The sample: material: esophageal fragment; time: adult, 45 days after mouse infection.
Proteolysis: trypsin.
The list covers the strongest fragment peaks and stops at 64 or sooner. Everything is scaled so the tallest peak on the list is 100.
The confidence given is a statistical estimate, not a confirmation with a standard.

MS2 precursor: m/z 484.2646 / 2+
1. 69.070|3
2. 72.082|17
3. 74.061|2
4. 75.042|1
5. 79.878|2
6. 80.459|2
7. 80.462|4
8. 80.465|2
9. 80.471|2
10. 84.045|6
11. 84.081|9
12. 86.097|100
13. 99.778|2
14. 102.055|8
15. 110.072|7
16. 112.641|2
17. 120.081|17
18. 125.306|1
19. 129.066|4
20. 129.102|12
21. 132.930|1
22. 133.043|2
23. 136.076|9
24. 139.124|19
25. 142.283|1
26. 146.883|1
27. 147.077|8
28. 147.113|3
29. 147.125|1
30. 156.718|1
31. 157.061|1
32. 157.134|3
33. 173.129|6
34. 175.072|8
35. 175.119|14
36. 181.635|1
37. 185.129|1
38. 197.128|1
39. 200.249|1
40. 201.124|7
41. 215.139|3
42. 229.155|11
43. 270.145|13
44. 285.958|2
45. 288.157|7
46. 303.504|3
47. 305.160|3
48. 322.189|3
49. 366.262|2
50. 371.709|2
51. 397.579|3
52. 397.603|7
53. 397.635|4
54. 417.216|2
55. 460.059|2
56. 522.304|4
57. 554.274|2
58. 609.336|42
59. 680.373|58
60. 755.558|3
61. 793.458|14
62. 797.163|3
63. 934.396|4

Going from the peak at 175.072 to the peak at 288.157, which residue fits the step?
The gap comes to 113.085. The residue that fits is leucine or isoleucine (L/I), residue mass 113.084.

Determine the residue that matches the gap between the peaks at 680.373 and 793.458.
With a residue mass of 113.084, leucine or isoleucine (L/I) matches the gap of 113.085.

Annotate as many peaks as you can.
86.10 is imm(L/I); 120.08 is imm(F); 147.08 is a2; 157.06 is b2-H2O; 157.13 is LA-CO internal; 173.13 is SL-CO internal; 175.07 is b2; 175.12 is y1; 185.13 is LA internal; 201.12 is SL internal; 270.15 is b3-H2O; 288.16 is b3; 305.16 is y2-NH3; 322.19 is y2; 522.30 is y4; 609.34 is y5; 680.37 is y6; 793.46 is y7

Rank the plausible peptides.
SSLASSIFR, very strong, 99%